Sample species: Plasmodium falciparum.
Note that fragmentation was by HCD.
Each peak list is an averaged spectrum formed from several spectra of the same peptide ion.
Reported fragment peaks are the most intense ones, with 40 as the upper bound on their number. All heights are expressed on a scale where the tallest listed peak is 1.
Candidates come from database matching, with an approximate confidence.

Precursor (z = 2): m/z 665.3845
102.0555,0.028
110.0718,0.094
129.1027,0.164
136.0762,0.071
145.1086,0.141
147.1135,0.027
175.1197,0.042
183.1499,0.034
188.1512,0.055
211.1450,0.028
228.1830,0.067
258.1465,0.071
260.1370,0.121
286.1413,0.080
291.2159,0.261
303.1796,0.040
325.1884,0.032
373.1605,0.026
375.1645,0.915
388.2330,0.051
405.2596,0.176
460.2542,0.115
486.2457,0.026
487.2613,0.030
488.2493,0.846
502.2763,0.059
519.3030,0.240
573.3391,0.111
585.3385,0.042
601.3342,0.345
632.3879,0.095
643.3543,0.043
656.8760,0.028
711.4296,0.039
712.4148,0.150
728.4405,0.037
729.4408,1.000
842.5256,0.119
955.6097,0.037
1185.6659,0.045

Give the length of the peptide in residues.
Residues: 9.

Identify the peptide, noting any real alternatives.
(itraq4)-DDLLPLNNK(itraq4) (very high)

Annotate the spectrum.
145.1086 cleaved tag
183.1499 LP-CO internal
211.1450 LP internal
260.1370 b1
291.2159 y1
325.1884 PLN internal
375.1645 b2
388.2330 y2-NH3
405.2596 y2
460.2542 a3
488.2493 b3
502.2763 y3-NH3
519.3030 y3
573.3391 a4
601.3342 b4
632.3879 y4
656.8760 precursor-NH3++
712.4148 y5-NH3
729.4408 y5
842.5256 y6
955.6097 y7

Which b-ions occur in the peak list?
b1, b2, b3 and b4.